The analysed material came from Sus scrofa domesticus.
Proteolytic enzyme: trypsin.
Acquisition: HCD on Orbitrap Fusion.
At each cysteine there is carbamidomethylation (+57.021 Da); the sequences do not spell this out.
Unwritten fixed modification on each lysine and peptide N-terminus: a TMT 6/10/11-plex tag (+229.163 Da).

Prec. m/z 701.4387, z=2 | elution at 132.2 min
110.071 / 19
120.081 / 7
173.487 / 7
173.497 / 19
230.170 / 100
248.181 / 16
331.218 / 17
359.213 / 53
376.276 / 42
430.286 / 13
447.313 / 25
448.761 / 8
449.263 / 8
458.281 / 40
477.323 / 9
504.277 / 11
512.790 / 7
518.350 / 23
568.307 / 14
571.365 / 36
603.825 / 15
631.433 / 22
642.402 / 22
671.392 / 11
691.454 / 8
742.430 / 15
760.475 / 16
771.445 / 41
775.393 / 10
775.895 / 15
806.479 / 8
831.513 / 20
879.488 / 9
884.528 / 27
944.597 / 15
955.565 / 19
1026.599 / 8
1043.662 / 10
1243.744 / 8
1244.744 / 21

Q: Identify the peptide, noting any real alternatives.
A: EVLAELAAK 0.99

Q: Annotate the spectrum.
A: whole tag at 230.17, a1 at 331.22, b1 at 359.21, y1 at 376.28, a2 at 430.29, y2 at 447.31, b2 at 458.28, y3 at 518.35, b3 at 571.37, y4 at 631.43, b4 at 642.40, y5 at 760.48, b5 at 771.45, y6 at 831.51, b6 at 884.53, y7 at 944.60, b7 at 955.57, b8 at 1026.60, y8 at 1043.66

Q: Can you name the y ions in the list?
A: y1, y2, y3, y4, y5, y6, y7 and y8.

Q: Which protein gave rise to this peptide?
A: Alanine aminotransferase 1 (PPP1R16A, A0A287BMB4), residues 942 to 950.

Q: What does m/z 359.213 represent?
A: You are looking at b1 at m/z 359.213, which corresponds to the first residue (E), charge 1+.

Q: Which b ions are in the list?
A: b1, b2, b3, b4, b5, b6, b7 and b8.